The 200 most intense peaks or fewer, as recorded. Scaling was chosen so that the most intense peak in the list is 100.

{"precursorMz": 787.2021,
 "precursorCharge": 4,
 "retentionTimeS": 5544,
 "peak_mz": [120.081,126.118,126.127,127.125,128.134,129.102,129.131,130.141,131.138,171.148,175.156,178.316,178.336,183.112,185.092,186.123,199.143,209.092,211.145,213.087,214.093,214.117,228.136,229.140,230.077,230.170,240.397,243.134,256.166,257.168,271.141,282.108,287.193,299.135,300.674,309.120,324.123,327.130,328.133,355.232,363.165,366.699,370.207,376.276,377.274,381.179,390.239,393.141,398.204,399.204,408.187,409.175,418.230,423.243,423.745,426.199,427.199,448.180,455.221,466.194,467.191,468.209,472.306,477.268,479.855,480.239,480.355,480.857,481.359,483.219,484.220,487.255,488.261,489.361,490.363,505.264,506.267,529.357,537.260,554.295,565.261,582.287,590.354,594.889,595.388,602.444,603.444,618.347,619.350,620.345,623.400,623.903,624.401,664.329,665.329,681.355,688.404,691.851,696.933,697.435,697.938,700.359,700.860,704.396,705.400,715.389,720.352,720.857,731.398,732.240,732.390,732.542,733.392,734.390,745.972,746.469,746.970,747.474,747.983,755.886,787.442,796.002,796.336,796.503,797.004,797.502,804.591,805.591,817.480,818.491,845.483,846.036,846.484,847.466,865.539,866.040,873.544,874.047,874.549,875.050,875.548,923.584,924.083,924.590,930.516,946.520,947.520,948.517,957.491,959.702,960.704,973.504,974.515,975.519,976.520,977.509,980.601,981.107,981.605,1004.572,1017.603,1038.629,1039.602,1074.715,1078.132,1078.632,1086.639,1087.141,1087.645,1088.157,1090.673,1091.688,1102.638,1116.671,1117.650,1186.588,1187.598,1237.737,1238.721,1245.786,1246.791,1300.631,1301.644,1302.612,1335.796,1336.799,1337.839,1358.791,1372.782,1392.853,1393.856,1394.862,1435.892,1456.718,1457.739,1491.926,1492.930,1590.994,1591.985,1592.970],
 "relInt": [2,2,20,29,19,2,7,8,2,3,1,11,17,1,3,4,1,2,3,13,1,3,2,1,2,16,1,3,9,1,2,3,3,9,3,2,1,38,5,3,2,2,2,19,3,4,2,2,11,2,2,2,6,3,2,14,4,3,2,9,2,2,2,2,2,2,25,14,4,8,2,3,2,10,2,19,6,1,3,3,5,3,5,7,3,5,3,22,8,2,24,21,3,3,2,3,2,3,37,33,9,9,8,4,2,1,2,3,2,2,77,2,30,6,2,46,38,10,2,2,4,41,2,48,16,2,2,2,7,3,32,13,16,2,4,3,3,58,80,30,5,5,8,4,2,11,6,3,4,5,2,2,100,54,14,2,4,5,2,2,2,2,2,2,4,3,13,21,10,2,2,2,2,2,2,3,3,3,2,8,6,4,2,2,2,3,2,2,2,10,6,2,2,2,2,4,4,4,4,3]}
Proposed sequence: [TMT6plex]-GMSLNLEPDNVGVVVFGNDK[TMT6plex]LIK[TMT6plex] [0.99]
Calculated mass: 3144.7825 Da; Precursor mass error: -1.0 ppm; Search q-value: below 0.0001; From protein: ATP synthase F(1) complex subunit alpha, mitochondrial (ATP5F1A, P25705); Neutral mass: 3144.779 Da
Annotated peaks:
120.08  imm. F
126.12  tag reporter
126.13  tag reporter
127.13  tag reporter
128.13  tag reporter
129.13  tag reporter
130.14  tag reporter
131.14  tag reporter
171.15  internal VV-CO
185.09  internal PD-CO
186.12  internal NV-CO
199.14  internal VV
213.09  internal PD
214.12  internal NV
228.14  internal LN
230.08  internal DN
230.17  cleaved tag
243.13  internal LE
256.17  internal VGV
257.17  internal VGV iso1
271.14  internal NVG
287.19  b1
327.13  internal PDN
328.13  internal PDN iso1
355.23  internal VGVV
370.21  internal NVGV
376.28  y1
390.24  a2
418.23  b2
426.20  internal PDNV
427.20  internal PDNV iso1
477.27  a3
480.36  y4^2+
480.86  y4^2+ iso1
481.36  y4^2+ iso2
483.22  internal PDNVG
484.22  internal PDNVG iso1
487.26  b3-H2O
488.26  b3-H2O iso1
489.36  y2
490.36  y2 iso1
505.26  b3
506.27  b3 iso1
529.36  y5-NH3^2+
582.29  internal PDNVGV
590.35  a4
594.89  y6^2+
595.39  y6^2+ iso1
602.44  y3
603.44  y3 iso1
618.35  b4
619.35  b4 iso1
623.40  y7^2+
623.90  y7^2+ iso1
624.40  y7^2+ iso2
696.93  y8^2+
697.44  y8^2+ iso1
697.94  y8^2+ iso2
704.40  a5
705.40  a5 iso1
732.39  b5
733.39  b5 iso1
734.39  b5 iso2
746.47  y9^2+
746.97  y9^2+ iso1
747.47  y9^2+ iso2
796.00  y10^2+
796.50  y10^2+ iso1
797.00  y10^2+ iso2
797.50  y10^2+ iso3
817.48  a6
845.48  b6
846.48  b6 iso1
865.54  y12-NH3^2+
866.04  y12-NH3^2+ iso1
874.05  y12^2+
874.55  y12^2+ iso1
875.05  y12^2+ iso2
875.55  y12^2+ iso3
923.58  y13^2+
924.08  y13^2+ iso1
924.59  y13^2+ iso2
946.52  a7
947.52  a7 iso1
948.52  a7 iso2
957.49  b7-NH3
959.70  y4
960.70  y4 iso1
974.52  b7
975.52  b7 iso1
976.52  b7 iso2
980.60  y14^2+
981.11  y14^2+ iso1
981.61  y14^2+ iso2
1078.13  y16-NH3^2+
1078.63  y16-NH3^2+ iso1
1086.64  y16^2+
1087.14  y16^2+ iso1
1087.65  y16^2+ iso2
1186.59  b9
1187.60  b9 iso1
1245.79  y7
1246.79  y7 iso1
1300.63  b10
1301.64  b10 iso1
1392.85  y8
1393.86  y8 iso1
1394.86  y8 iso2
1456.72  b12
1491.93  y9
1492.93  y9 iso1
1590.99  y10
1591.99  y10 iso1

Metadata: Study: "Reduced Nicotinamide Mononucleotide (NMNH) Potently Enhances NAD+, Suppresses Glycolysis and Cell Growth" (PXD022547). Biological source: Homo sapiens. Recorded for this sample: material: cultured cells. The protease used was trypsin. MS2 spectra: HCD, acquired on Orbitrap Fusion Lumos.